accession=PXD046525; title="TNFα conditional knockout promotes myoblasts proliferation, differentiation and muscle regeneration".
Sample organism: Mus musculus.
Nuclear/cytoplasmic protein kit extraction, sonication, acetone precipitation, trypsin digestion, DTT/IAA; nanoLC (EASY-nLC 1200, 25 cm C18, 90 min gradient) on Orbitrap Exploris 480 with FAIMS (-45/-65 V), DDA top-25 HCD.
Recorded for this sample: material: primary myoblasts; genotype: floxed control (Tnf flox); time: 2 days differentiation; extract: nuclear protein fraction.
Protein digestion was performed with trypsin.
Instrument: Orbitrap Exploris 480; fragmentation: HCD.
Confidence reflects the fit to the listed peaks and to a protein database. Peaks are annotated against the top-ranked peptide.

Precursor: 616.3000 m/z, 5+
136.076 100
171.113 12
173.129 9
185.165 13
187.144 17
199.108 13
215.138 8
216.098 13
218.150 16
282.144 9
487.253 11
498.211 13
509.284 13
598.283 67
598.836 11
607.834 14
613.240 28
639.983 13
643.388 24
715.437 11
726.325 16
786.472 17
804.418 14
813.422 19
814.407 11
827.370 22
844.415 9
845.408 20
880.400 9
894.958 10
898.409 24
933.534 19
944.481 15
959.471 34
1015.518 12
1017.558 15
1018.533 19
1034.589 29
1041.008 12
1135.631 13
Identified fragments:
imm(Y) 136.076
int(LG) 171.113
int(TL-CO) 187.144
int(TL) 215.138
y3 498.211
y4 613.240
b16^3 639.983
y5 726.325
b14-H2O^2 804.418
b14^2 813.422
y6 827.370
y7-H2O 880.400
b15^2 894.958
y7 898.409
b16^2 959.471
b17^2 1041.008
Shortlist:
  RLDHYEKPELSLGSYEYVATLDYC(cam)R	90%
Mods: carbamidomethylation on C24
Formula: C137H205N35O44S
Species: Mus musculus
Residues the ladder does not order: R1-S14, Y23-R25